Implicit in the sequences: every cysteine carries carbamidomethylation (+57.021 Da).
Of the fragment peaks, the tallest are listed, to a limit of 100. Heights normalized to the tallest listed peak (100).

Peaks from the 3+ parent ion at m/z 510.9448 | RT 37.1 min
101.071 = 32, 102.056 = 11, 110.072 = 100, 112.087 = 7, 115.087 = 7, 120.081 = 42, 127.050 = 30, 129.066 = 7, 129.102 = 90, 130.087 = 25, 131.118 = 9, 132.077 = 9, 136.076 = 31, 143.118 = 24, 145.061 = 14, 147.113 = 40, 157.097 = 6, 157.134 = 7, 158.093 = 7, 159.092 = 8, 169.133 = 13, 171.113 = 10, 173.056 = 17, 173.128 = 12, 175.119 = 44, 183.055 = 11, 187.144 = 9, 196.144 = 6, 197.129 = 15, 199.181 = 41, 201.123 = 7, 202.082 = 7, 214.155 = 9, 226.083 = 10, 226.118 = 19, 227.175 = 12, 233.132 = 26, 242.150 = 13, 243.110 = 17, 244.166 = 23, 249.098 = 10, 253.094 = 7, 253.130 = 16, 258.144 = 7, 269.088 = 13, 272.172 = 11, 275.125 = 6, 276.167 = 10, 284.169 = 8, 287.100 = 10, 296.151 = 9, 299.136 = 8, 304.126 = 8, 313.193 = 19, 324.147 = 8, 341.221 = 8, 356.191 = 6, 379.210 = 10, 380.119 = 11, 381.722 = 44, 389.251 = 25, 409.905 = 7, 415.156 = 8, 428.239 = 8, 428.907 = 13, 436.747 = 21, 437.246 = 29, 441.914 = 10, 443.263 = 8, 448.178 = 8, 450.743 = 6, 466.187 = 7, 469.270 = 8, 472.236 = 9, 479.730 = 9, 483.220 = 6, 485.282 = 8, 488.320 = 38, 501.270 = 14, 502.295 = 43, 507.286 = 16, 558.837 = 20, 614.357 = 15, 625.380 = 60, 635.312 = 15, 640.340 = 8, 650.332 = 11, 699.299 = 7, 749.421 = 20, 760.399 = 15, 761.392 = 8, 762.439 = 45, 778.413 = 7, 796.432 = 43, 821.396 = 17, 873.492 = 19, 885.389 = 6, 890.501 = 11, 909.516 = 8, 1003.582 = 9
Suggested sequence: GDNQILQHHVLTR
Assignment confidence: 99%
Formula: C65H107N23O20; Matched intensity: 37%; Neutral mass: 1529.813 Da
Identified fragments:
110.072: immonium H
625.380: y5
762.439: y6
381.722: y6^2
175.119: y1
502.295: y8^2
488.320: y4
101.071: immonium Q
389.251: y3
436.747: y7-18^2
558.837: y9^2
313.193: y5^2
173.056: b2
614.357: y10-17^2
145.061: a2
269.088: b3-18
890.501: y7
287.100: b3
276.167: y2
379.210: internal LQH
1003.582: y8
415.156: b4
112.087: immonium R-17
158.093: y1-17
356.191: internal NQI

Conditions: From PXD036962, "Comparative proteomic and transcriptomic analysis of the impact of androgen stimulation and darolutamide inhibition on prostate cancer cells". Organism: Homo sapiens. Recorded for this sample: strain: VCaP; material: prostate cancer cell line. Digestion enzyme: trypsin. Instrument used: Q Exactive Plus. Fragmentation used: HCD.